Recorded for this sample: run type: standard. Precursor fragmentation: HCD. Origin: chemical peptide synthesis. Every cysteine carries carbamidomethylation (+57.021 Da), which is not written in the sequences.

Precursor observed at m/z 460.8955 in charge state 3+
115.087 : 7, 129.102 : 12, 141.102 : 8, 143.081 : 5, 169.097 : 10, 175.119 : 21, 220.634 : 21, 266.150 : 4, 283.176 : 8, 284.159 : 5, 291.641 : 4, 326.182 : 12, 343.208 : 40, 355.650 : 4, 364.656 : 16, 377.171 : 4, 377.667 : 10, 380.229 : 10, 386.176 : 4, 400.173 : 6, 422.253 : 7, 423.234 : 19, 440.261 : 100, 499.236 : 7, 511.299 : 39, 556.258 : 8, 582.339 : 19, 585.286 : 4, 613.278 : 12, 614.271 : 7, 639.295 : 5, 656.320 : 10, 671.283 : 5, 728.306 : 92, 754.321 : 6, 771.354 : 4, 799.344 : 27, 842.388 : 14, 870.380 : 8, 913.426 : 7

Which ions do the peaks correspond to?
{"internal AA-CO": 115.087, "internal AP-CO": 141.102, "internal AA": 143.081, "internal AP": 169.097, "y1": 175.119, "y4^2": 220.634, "internal APP": 266.150, "y3-NH3": 326.182, "y3": 343.208, "b10-H2O^2": 355.650, "b10^2": 364.656, "b11^2": 400.173, "y4-H2O": 422.253, "y4-NH3": 423.234, "y4": 440.261, "b7": 499.236, "y5": 511.299, "b8": 556.258, "y6": 582.339, "a9": 585.286, "b9": 613.278, "b10": 728.306, "b11": 799.344, "a12": 842.388, "b12": 870.380}

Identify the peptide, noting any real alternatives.
GGGRGGGGGDAAAPPAR
P(correct): 0.99
Close rivals: none in contention

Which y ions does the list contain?
y1, y3, y4, y5 and y6.

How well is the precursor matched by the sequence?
-0.5 ppm, based on a calculated m/z of 460.8958.

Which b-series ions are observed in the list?
b7, b8, b9, b10, b11 and b12.